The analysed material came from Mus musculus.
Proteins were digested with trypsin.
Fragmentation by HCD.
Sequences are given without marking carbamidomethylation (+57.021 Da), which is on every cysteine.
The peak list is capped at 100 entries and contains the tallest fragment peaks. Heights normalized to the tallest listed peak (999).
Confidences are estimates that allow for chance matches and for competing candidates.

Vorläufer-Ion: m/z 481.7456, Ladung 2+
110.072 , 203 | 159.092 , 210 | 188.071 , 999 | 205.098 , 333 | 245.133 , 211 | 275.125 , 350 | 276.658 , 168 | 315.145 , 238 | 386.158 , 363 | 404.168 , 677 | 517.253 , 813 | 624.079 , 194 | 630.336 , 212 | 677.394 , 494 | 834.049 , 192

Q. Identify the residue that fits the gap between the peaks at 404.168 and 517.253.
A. That is a gap of 113.085, so it matches leucine or isoleucine (L/I) (residue mass 113.084).

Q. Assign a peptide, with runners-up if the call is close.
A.
#1 HHEILQW	99%

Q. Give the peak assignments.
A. y_1 = 205.098, b_2 = 275.125, b_3 = 404.168, b_4 = 517.253, b_5 = 630.336, y_2-H2O = 315.145, b_3-H2O = 386.158, imm H = 110.072, imm W = 159.092